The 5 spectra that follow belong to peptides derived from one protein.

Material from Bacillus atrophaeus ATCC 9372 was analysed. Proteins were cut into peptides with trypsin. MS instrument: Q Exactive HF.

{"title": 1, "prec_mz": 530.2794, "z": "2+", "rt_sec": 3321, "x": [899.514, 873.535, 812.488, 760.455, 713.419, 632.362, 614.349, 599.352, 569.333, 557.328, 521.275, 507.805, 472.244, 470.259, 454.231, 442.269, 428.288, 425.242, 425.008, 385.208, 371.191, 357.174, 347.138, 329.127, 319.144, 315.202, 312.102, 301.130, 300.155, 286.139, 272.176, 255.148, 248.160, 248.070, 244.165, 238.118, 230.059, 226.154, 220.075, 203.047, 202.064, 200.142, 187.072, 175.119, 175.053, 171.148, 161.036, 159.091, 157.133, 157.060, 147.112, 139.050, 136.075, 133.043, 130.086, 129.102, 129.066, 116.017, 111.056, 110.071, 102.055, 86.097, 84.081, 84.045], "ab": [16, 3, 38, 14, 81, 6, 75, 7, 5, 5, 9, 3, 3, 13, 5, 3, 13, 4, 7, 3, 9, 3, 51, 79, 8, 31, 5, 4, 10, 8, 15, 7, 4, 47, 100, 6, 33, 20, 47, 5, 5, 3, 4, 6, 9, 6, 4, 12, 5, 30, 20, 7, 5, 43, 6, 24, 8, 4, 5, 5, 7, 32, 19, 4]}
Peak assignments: 84.05 -> imm. E-H2O | 84.08 -> imm. K-NH3 | 86.10 -> imm. L/I | 102.06 -> imm. E | 129.10 -> y1-H2O | 130.09 -> y1-NH3 | 133.04 -> a1 | 147.11 -> y1 | 187.07 -> int. GE | 220.08 -> a2 | 226.15 -> y2-H2O | 230.06 -> b2-H2O | 244.17 -> y2 | 248.07 -> b2 | 286.14 -> int. VGE | 300.16 -> int. GEI | 315.20 -> y3 | 319.14 -> a3 | 329.13 -> b3-H2O | 347.14 -> b3 | 371.19 -> int. GEIA | 385.21 -> int. VVGE | 428.29 -> y4 | 521.28 -> parent-H2O^2+ | 557.33 -> y5 | 614.35 -> y6 | 713.42 -> y7 | 812.49 -> y8 | 899.51 -> y9
Top candidate: C(cam)SVVGEIAPK [99%]

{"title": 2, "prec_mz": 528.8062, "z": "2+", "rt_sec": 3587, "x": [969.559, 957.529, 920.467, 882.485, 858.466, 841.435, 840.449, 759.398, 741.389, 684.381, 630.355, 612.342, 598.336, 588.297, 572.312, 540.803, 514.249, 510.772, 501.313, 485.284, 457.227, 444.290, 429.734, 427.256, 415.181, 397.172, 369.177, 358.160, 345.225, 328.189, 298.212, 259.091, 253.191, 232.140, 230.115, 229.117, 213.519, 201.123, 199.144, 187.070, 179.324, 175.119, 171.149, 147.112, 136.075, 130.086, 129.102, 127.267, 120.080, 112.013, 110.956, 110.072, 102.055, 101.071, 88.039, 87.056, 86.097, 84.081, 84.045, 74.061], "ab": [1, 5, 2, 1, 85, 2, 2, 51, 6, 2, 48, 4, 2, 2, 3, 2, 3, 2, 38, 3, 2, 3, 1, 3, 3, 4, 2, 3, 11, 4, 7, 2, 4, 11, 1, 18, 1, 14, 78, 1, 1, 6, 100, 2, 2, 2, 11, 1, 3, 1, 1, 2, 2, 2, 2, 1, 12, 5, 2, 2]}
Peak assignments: 84.05 -> imm. E-H2O | 86.10 -> imm. L/I | 102.06 -> imm. E | 171.15 -> a2 | 175.12 -> y1 | 187.07 -> int. EG | 199.14 -> b2 | 201.12 -> int. VE-CO | 229.12 -> int. VE | 232.14 -> y2 | 259.09 -> int. EE | 298.21 -> b3 | 345.23 -> y3 | 358.16 -> int. VEE | 415.18 -> int. VEEG | 427.26 -> b4 | 429.73 -> y8^2+ | 444.29 -> y4 | 457.23 -> int. VVEE | 501.31 -> y5 | 612.34 -> y6-H2O | 630.36 -> y6 | 741.39 -> y7-H2O | 759.40 -> y7 | 840.45 -> y8-H2O | 841.44 -> y8-NH3 | 858.47 -> y8 | 882.49 -> b9 | 957.53 -> y9
Top candidate: VVVEEGVIGR [99%]

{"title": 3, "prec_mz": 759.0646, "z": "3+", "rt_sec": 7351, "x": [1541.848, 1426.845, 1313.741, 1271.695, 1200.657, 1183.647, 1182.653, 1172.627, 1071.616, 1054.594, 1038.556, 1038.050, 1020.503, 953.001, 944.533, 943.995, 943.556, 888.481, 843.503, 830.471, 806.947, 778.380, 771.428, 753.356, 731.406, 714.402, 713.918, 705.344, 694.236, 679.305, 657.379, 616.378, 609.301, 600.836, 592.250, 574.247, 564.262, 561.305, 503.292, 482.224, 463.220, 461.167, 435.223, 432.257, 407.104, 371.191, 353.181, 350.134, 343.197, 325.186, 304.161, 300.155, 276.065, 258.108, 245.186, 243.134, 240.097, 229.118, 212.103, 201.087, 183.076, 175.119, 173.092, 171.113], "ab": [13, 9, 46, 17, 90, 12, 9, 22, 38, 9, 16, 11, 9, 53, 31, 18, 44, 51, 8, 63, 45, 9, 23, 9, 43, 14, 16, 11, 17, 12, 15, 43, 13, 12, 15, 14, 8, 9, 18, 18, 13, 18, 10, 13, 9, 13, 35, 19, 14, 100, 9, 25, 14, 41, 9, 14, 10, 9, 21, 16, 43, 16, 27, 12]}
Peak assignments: 171.11 -> int. GI | 173.09 -> a2 | 175.12 -> y1 | 183.08 -> b2-H2O | 201.09 -> b2 | 229.12 -> int. DL | 240.10 -> b3-H2O | 243.13 -> int. IE | 258.11 -> b3 | 300.16 -> int. GIE | 304.16 -> y2 | 343.20 -> a4 | 350.13 -> int. YAD | 353.18 -> b4-H2O | 371.19 -> b4 | 432.26 -> y3 | 463.22 -> int. GIEY | 482.22 -> b5-H2O | 503.29 -> y4 | 600.84 -> y10^2+ | 616.38 -> y5 | 657.38 -> y11^2+ | 713.92 -> y12^2+ | 731.41 -> y6 | 771.43 -> y13^2+ | 806.95 -> y14^2+ | 830.47 -> y7 | 888.48 -> y15^2+ | 943.56 -> y8 | 944.00 -> y16-H2O^2+ | 953.00 -> y16^2+ | 1038.05 -> y18^2+ | 1038.56 -> y18^2+ isotope | 1054.59 -> y9-NH3 | 1071.62 -> y9 | 1182.65 -> y10-H2O | 1183.65 -> y10-H2O isotope | 1200.66 -> y10 | 1313.74 -> y11 | 1541.85 -> y13
Top candidate: EAGIEYADLIEQLVDLAKER [99%]

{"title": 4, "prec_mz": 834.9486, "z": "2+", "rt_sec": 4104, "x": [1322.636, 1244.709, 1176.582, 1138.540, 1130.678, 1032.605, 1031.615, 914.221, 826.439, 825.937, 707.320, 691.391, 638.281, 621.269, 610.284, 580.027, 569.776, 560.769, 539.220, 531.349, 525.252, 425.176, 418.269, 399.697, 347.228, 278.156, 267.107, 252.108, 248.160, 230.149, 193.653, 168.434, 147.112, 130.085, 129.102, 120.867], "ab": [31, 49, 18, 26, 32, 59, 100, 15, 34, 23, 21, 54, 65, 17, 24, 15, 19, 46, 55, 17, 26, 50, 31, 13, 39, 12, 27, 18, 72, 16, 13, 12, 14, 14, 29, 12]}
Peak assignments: 129.10 -> y1-H2O | 130.09 -> y1-NH3 | 147.11 -> y1 | 230.15 -> y2-H2O | 248.16 -> y2 | 252.11 -> int. HN | 267.11 -> int. EH | 347.23 -> y3 | 418.27 -> y4 | 425.18 -> b4 | 525.25 -> b10-H2O^2+ | 531.35 -> y5 | 539.22 -> b5 | 560.77 -> b11-H2O^2+ | 569.78 -> b11^2+ | 621.27 -> b6-NH3 | 638.28 -> b6 | 691.39 -> y13^2+ | 825.94 -> parent-H2O^2+ | 826.44 -> parent-NH3^2+ | 1031.62 -> y10 | 1130.68 -> y11 | 1138.54 -> b11 | 1244.71 -> y12
Top candidate: SAEHNVSLQTALAVTK [99%]

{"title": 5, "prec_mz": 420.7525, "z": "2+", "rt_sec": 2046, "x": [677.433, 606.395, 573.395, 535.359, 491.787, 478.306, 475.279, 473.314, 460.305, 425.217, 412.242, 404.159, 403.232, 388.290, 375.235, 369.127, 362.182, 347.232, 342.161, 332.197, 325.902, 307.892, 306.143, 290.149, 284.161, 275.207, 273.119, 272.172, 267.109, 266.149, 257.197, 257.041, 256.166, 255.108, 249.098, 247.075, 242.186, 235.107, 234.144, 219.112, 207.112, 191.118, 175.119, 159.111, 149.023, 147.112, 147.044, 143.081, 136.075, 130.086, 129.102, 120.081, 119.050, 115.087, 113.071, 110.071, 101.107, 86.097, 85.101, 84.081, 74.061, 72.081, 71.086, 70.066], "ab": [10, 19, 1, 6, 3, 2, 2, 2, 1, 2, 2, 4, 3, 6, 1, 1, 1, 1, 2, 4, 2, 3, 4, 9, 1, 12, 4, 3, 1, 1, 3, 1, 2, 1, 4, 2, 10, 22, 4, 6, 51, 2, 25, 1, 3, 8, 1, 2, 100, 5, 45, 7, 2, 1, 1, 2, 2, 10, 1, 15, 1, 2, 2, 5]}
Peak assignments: 84.08 -> imm. K-NH3 | 86.10 -> imm. L/I | 101.11 -> imm. K | 115.09 -> int. AA-CO | 120.08 -> imm. F | 129.10 -> y1-H2O | 130.09 -> y1-NH3 | 136.08 -> imm. Y | 143.08 -> int. AA | 147.11 -> y1 | 191.12 -> int. AF-CO | 207.11 -> a2 | 219.11 -> int. AF | 235.11 -> b2 | 242.19 -> int. LK | 257.20 -> y2-H2O | 275.21 -> y2 | 290.15 -> int. AAF | 306.14 -> b3 | 332.20 -> int. AFL | 388.29 -> y3 | 403.23 -> int. AAFL | 412.24 -> parent-NH3^2+ | 535.36 -> y4 | 606.40 -> y5 | 677.43 -> y6
Top candidate: YAAFLKK [99%]

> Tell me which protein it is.
D-alanine--D-alanine ligase (ddl, A0ABM5M4P5).

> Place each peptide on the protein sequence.
SAEHNVSLQTALAVTK (13-28), YAAFLKK (153-159), VVVEEGVIGR (216-225), CSVVGEIAPK (239-248), EAGIEYADLIEQLVDLAKER (331-350).

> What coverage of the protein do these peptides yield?
covered=63; length=361 residues; coverage=17%